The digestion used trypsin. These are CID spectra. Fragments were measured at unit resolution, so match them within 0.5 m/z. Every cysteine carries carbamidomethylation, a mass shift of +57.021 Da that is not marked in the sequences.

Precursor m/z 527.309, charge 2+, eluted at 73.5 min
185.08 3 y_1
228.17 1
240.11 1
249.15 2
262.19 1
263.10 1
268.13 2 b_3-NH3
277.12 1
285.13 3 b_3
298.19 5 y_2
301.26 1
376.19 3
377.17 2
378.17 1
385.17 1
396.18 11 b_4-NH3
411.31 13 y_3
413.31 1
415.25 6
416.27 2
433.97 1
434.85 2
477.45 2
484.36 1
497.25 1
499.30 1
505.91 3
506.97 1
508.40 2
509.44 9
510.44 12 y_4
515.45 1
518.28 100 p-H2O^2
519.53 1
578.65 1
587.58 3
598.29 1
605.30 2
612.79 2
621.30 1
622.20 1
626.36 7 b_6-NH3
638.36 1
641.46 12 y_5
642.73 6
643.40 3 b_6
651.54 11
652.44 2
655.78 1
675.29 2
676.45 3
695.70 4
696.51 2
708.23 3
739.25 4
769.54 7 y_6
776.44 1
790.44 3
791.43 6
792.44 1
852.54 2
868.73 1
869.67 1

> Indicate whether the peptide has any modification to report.
Yes. What should be reported: a heavy SILAC label on R9.

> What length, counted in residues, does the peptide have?
Number of residues: 9.

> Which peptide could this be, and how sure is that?
QGVQMVLIR(+10.01)
Confidence: 0.99
Next best: none

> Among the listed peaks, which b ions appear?
b3 and b6.

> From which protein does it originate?
3-dehydroquinate synthase (aroB, A6QH16), residues 319 to 327.